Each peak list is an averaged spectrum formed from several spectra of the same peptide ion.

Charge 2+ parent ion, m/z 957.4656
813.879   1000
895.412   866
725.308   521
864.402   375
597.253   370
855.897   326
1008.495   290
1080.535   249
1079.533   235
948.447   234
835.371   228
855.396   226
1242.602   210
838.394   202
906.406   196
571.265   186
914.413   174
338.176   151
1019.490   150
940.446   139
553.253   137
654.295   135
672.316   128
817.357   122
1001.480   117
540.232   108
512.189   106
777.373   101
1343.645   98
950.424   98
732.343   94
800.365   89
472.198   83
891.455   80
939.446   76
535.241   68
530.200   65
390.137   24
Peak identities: 338.176 [y2 +YR] | 540.232 [y4 +SD] | 597.253 [y5 +G] | 725.308 [y6 +Q] | 838.394 [y7 +L] | 895.412 [y8 +G] | 1008.495 [y9 +L] | 1079.533 [y10 +A] | 1242.602 [y11 +Y] | 1343.645 [y12 +T] | 813.879 [y15^2 +PDA] | 864.402 [y16^2 +T] | 571.265 [b6] | 672.316 [b7 +T] | 835.371 [b8 +Y] | 906.406 [b9 +A] | 1019.490 [b10 +L] | 855.396 [y16-H2O^2] | 855.897 [y16-NH3^2] | 553.253 [b6-H2O] | 654.295 [b7-H2O] | 817.357 [b8-H2O] | 1001.480 [b10-H2O] | 948.447 [precursor-H2O^2] | 1080.535 [y10 iso1]
Proposed sequence: VSTPDATYALGLQGSDYR
Certainty: 0.99
Modified residues: none | Molecular formula: C83H128N22O30 | Calculated monoisotopic mass: 1912.9167 Da | Bond coverage: 12 of 17

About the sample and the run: Sampled organism(s): Zea mays. Fragmentation | CID.